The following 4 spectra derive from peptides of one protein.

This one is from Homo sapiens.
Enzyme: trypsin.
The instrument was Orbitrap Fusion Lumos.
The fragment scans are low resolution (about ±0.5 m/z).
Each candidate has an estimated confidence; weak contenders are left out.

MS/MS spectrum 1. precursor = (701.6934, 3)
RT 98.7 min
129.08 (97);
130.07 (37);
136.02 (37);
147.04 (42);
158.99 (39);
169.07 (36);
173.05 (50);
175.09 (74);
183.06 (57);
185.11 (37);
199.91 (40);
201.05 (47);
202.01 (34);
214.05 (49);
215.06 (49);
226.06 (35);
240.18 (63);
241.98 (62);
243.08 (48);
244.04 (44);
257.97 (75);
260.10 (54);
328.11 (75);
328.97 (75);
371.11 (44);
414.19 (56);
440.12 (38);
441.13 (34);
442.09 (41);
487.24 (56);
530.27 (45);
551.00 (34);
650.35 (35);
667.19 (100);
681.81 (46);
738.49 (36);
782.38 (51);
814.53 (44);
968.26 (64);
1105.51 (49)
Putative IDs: {"EQLEQLKEHWDHLLER": "99%"}
Assignments:
imm. W: 158.99
y1+: 175.09
b2+: 257.97
b3+: 371.11
y4+: 530.27
y5+: 667.19
y10++: 681.81
y11++: 738.49
y6+: 782.38
y8+: 1105.51

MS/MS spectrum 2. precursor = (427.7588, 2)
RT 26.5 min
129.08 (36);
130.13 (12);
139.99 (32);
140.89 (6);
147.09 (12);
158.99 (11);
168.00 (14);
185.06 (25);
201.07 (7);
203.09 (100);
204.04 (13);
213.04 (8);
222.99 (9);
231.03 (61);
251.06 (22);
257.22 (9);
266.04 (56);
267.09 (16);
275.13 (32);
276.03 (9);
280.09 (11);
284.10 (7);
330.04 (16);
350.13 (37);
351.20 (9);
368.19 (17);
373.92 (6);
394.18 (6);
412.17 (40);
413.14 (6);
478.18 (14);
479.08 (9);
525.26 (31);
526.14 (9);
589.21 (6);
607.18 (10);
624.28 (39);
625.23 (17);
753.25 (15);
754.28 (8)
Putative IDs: {"TEVLHKK": "99%"}
Assignments:
y1-H2O+: 129.08
y1+: 147.09
a2+: 203.09
b2-H2O+: 213.04
b2+: 231.03
y2+: 275.13
b3+: 330.04
y3-H2O+: 394.18
y3+: 412.17
y3+ isotope: 413.14
y4+: 525.26
y4+ isotope: 526.14
y5+: 624.28
y5+ isotope: 625.23
y6+: 753.25
y6+ isotope: 754.28

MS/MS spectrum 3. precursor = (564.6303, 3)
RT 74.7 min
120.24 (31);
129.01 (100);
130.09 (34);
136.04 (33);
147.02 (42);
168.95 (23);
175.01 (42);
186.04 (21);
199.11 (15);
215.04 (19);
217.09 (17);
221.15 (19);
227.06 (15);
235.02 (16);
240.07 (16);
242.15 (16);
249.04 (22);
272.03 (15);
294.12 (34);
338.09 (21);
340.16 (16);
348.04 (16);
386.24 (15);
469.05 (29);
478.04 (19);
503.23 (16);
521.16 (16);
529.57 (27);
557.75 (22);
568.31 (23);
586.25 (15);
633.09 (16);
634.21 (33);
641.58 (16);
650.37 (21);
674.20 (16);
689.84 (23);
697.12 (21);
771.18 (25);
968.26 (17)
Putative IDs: {"GQKLEDSYHLQVFK": "99%"}
Assignments:
imm. F: 120.24
y1-H2O+: 129.01
imm. Y: 136.04
y1+: 147.02
b2-NH3+: 168.95
b2+: 186.04
y2+: 294.12
y6++: 386.24
y4-H2O+ or y12+++: 503.23
y4+: 521.16
b9++: 529.57
b10++: 586.25
y10++: 633.09
y5+: 634.21
b11++: 650.37
y11++: 689.84

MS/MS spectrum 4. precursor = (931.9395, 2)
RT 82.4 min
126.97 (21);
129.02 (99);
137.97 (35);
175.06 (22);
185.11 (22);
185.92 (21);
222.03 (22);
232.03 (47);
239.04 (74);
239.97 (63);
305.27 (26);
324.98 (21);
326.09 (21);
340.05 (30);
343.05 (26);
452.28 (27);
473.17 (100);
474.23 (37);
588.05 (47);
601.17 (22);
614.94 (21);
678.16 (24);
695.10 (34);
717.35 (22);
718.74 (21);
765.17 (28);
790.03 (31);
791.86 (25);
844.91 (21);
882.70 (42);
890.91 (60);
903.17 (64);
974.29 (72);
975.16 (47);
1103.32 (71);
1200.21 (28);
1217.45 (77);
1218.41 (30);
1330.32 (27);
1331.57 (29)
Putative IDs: {"QKM[Oxidation]ELNEAWEDLQGR": "99%"}
Assignments:
y1+: 175.06
y2+: 232.03
b2-H2O+: 239.04
y3-NH3+: 343.05
y7++: 452.28
y4+: 473.17
y4+ isotope: 474.23
y5+: 588.05
y6+: 717.35
b14++: 844.91
y7+: 903.17
y8+: 974.29
y8+ isotope: 975.16
y9+: 1103.32
y10+: 1217.45
y10+ isotope: 1218.41
y11+: 1330.32

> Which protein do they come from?
Spectrin alpha chain, erythrocytic 1 (SPTA1, P02549).